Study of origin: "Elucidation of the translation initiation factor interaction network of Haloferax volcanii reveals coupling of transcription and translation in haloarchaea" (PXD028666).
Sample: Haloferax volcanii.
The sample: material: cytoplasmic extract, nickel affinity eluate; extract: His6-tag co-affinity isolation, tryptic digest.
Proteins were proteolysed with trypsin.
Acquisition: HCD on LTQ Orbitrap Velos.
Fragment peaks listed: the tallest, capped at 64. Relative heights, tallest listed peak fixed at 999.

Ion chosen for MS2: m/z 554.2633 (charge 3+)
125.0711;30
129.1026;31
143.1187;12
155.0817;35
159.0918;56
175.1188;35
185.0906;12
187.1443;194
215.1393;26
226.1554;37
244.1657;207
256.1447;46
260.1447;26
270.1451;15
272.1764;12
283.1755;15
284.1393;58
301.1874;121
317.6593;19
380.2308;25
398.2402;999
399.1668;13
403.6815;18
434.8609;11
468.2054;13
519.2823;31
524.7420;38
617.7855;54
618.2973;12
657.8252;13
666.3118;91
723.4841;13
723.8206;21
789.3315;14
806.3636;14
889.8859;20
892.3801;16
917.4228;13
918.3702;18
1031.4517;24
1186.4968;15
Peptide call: TLDPWLEGDDGMRR (99%)
Modified residues: none; Calculated mass: 1659.7675 Da; Precursor error: +0.3 ppm; Matched intensity: 28%; Organism: Haloferax volcanii; Measured neutral mass: 1659.768 Da; Residues whose order the peaks leave open: T1-L2, G8-D9, G11-R13
Assignments: y1 (175.1188) | y4 (519.2823) | y4²⁺ (260.1447) | y5²⁺ (317.6593) | y7 (806.3636) | y7²⁺ (403.6815) | y8²⁺ (468.2054) | y9²⁺ (524.7420) | y10²⁺ (617.7855) | y11²⁺ (666.3118) | y12²⁺ (723.8206) | b2 (215.1393) | y7-NH3 (789.3315) | y8-NH3 (918.3702) | y9-NH3 (1031.4517) | a2 (187.1443) | int(DPW) (399.1668) | imm W (159.0918)